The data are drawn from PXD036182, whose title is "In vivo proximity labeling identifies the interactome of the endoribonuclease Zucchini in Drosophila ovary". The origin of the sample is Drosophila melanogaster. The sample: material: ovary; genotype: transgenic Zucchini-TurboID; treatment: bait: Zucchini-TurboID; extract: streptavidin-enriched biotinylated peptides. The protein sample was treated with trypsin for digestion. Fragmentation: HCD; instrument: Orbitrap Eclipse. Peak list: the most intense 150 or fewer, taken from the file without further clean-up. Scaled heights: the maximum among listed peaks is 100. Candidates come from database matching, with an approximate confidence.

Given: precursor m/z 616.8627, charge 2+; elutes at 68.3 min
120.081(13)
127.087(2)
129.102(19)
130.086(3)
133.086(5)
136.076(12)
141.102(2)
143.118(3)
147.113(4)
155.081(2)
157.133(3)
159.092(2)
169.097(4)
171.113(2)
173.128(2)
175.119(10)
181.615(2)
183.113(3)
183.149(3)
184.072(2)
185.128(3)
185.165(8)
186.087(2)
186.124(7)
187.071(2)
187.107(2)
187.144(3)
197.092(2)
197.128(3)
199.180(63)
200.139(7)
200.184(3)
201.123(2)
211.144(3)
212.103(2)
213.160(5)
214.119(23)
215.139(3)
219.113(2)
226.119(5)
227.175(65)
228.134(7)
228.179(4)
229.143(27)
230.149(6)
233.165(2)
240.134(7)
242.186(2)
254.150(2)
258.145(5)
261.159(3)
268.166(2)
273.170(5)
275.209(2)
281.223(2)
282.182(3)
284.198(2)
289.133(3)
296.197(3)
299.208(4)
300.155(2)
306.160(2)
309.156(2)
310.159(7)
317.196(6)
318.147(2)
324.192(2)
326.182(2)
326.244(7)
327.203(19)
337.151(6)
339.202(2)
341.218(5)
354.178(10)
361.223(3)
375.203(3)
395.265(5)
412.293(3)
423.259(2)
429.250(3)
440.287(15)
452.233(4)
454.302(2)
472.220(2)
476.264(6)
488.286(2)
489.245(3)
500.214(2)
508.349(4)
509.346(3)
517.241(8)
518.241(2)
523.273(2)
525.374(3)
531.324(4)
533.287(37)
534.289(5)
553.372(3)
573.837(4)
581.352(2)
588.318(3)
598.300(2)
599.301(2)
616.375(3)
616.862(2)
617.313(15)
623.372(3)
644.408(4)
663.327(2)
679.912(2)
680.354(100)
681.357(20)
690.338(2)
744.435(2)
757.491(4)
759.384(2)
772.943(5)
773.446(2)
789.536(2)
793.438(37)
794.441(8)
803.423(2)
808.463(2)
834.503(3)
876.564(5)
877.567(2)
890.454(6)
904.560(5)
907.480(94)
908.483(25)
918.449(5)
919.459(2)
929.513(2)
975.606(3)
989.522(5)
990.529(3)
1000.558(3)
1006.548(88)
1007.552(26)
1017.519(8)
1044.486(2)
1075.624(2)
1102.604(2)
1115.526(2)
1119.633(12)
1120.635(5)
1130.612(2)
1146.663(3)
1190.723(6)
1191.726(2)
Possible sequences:
- ILVNIFGGIMR | firm, 99%
Molecular formula: C57H97N15O13S
Calculated monoisotopic mass: 1231.7111 Da
Precursor mass error: -0.2 ppm
Matched intensity: 66%
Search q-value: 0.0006
Residues the ladder does not order: G8-I9
Peak labels: imm(F) = 120.081 | internal-GI-CO = 143.118 | internal-GI = 171.113 | y1 = 175.119 | internal-LV-CO = 185.165 | internal-VN-CO = 186.124 | a2 = 199.180 | internal-NI-CO = 200.139 | a2 M+1 = 200.184 | internal-LV = 213.160 | internal-VN = 214.119 | b2 = 227.175 | internal-NI = 228.134 | b2 M+1 = 228.179 | internal-IF-CO = 233.165 | internal-IF = 261.159 | y2-NH3 = 289.133 | y2 = 306.160 | b3 = 326.244 | internal-LVN = 327.203 | internal-NIF = 375.203 | a4 = 412.293 | b4-NH3 = 423.259 | b4 = 440.287 | y4 = 476.264 | a5 = 525.374 | y5 = 533.287 | y5 M+1 = 534.289 | b5 = 553.372 | p^2 = 616.862 | y6-NH3 = 663.327 | y6 = 680.354 | y6 M+1 = 681.357 | y7 = 793.438 | y7 M+1 = 794.441 | y8-NH3 = 890.454 | y8 = 907.480 | y8 M+1 = 908.483 | y9-NH3 = 989.522 | y9-NH3 M+1 = 990.529 | y9 = 1006.548 | y9 M+1 = 1007.552 | y10-NH3 = 1102.604 | y10 = 1119.633 | y10 M+1 = 1120.635